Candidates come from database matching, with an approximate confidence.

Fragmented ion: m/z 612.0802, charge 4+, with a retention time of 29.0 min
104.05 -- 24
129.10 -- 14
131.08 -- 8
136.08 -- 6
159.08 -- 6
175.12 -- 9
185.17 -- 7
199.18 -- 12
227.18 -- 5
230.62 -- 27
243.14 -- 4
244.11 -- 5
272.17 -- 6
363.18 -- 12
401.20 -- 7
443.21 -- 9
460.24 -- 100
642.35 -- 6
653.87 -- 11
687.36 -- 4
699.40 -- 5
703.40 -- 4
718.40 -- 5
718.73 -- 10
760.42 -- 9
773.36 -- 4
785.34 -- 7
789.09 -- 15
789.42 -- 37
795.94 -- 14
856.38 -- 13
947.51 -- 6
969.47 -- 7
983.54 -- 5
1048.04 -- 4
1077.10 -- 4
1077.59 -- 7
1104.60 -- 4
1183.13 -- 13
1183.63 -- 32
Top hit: LIVLDMDGKPIGM(+15.99)VTEDDIVKK
Match probability: 40%
Alternatives: LIVLDM(+15.99)DGKPIGMVTEDDIVKK (confidence 20%)
Annotation for the first candidate: y8 (947.51) | b2 (227.18) | y1-18 (129.10) | y6-18 (699.40) | a2 (199.18) | imm. M (104.05)

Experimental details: Species listed for the study: Nitratidesulfovibrio vulgaris str. Hildenborough and Methanococcus maripaludis S2. Conditions of this sample: material: whole cells; medium: CCMA medium, anaerobic, 37 °C; time: stationary phase. Proteins were digested with trypsin. Instrument used: Orbitrap Exploris 480. Fragmentation used: HCD.